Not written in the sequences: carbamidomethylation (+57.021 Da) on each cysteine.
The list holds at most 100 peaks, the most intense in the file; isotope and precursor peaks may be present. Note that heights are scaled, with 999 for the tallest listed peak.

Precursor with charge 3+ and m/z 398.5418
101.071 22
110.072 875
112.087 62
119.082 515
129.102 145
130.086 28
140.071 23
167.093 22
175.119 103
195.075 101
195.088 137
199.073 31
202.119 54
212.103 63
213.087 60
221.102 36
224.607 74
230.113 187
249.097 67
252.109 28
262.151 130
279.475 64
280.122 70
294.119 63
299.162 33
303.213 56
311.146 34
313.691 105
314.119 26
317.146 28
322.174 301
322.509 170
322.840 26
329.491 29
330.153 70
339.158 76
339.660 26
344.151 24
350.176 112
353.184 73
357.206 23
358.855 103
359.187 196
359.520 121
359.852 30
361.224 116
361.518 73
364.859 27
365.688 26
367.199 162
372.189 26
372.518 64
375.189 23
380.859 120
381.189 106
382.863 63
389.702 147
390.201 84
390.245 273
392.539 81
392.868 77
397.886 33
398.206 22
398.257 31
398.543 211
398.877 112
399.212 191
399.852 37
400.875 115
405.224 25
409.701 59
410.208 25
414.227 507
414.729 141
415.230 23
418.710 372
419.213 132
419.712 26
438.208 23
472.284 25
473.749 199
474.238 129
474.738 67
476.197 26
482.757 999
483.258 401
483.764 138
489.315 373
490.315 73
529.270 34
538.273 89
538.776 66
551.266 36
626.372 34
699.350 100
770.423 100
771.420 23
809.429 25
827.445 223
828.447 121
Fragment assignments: 303.213 [y2 +RK], 390.245 [y3 +S], 489.315 [y4 +V], 626.372 [y5 +H], 313.691 [y5++], 357.206 [y6++ +S], 770.423 [y7 +G], 827.445 [y8 +G], 414.227 [y8++], 482.757 [y9++ +H], 322.174 [y9+++], 364.859 [y10+++ +Q], 230.113 [b2 +TQ], 129.102 [y1-H2O], 130.086 [y1-NH3], 472.284 [y4-NH3], 809.429 [y8-H2O], 405.224 [y8-H2O++], 473.749 [y9-H2O++], 538.273 [y10-NH3++], 212.103 [b2-H2O], 213.087 [b2-NH3], 344.151 [b7-H2O++], 202.119 [a2], 392.539 [precursor-H2O+++], 392.868 [precursor-NH3+++], 398.543 [precursor+++], 167.093 [internal HG-CO], 195.088 [internal HG], 252.109 [internal HGG], 381.189 [internal GSHV], 101.071 [imm(Q)], 110.072 [imm(H)], 112.087 [imm(R-NH3)], 322.509 [y9+++ isotope], 322.840 [y9+++ 2nd isotope], 398.877 [precursor+++ isotope], 414.729 [y8++ isotope], 415.230 [y8++ 2nd isotope], 483.258 [y9++ isotope], 483.764 [y9++ 2nd isotope], 490.315 [y4 isotope], 538.776 [y10-NH3++ isotope], 771.420 [y7 isotope], 828.447 [y8 isotope]
Best match: TQHGGSHVSRK
Reliability: 99%
Theoretical neutral mass: 1192.6061 Da; Mass error: -2.1 ppm; Share of listed intensity explained: 60%; Cleavages seen: 9 of 10; Protein match: Small ribosomal subunit protein mS23 (MRPS23, Q9Y3D9); Residues: 140-150; Taxon: Homo sapiens; Neutral mass: 1192.604 Da; Residues the ladder does not order: R10-K11

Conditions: Taxonomy: Homo sapiens. Experimental condition: material: cell line; strain: OVISE. Cleaved with trypsin. For these spectra the fragmentation method was HCD.